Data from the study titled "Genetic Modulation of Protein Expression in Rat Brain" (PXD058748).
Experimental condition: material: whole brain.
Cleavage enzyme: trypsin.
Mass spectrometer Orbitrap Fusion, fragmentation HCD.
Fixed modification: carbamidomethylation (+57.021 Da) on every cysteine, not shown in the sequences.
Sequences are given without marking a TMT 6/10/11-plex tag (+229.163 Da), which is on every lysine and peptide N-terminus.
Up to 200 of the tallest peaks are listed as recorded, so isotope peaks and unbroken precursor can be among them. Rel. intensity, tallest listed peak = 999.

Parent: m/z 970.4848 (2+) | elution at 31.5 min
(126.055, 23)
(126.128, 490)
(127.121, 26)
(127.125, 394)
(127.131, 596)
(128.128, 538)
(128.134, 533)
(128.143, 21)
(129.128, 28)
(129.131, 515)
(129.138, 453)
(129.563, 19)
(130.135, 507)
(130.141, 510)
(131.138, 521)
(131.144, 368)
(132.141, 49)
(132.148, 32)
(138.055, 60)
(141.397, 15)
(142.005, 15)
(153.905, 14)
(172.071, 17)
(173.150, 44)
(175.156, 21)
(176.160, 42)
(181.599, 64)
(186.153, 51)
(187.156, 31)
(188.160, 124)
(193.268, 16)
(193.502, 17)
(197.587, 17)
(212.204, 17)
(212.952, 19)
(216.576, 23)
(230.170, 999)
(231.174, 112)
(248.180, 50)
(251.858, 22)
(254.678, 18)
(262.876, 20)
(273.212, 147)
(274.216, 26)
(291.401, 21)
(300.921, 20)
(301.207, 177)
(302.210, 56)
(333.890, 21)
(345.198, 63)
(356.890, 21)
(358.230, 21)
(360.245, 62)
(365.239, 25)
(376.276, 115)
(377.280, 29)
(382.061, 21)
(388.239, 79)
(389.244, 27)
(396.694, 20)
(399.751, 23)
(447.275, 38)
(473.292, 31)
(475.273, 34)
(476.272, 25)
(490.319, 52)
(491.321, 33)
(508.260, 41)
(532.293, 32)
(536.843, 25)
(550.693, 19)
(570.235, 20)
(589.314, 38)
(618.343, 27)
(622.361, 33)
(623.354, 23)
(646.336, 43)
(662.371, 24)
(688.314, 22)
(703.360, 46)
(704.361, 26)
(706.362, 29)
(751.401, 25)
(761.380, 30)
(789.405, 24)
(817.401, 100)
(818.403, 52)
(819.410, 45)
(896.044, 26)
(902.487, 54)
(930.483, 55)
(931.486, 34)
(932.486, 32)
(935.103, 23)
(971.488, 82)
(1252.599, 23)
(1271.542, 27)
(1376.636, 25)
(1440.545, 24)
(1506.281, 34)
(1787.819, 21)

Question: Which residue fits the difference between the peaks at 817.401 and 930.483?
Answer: The gap is 113.082, which matches leucine or isoleucine (L/I), residue mass 113.084.

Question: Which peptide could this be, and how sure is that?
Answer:
1) ASSGGGGGGLMEEMNK (prob. 0.99)

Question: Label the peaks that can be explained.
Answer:
  126.128 reporter ion
  127.121 reporter ion
  127.125 reporter ion
  127.131 reporter ion
  128.128 reporter ion
  128.134 reporter ion
  129.128 reporter ion
  129.131 reporter ion
  129.138 reporter ion
  130.135 reporter ion
  130.141 reporter ion
  131.138 reporter ion
  131.144 reporter ion
  132.141 reporter ion iso1
  132.148 reporter ion iso1
  172.071 internal GGG
  230.170 intact tag
  231.174 intact tag iso1
  273.212 a1+
  274.216 a1+ iso1
  301.207 b1+
  302.210 b1+ iso1
  360.245 a2+
  376.276 y1+
  377.280 y1+ iso1
  388.239 b2+
  389.244 b2+ iso1
  447.275 a3+
  473.292 y2-NH3+
  475.273 b3+
  490.319 y2+
  491.321 y2+ iso1
  532.293 b4+
  589.314 b5+
  618.343 a6+
  646.336 b6+
  703.360 b7+
  704.361 b7+ iso1
  789.405 a9+
  817.401 b9+
  818.403 b9+ iso1
  819.410 b9+ iso2
  902.487 a10+
  930.483 b10+
  931.486 b10+ iso1
  932.486 b10+ iso2

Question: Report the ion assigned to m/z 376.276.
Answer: m/z: 376.276 | Ion: y1+ | Description: the last residue (K), charge 1+

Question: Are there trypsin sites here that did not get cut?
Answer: None were missed.

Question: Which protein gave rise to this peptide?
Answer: Ena/VASP-like protein (Evl, O08719), residues 262 to 277; it is shared, with other genes numbering 1.

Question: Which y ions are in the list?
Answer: y1 and y2.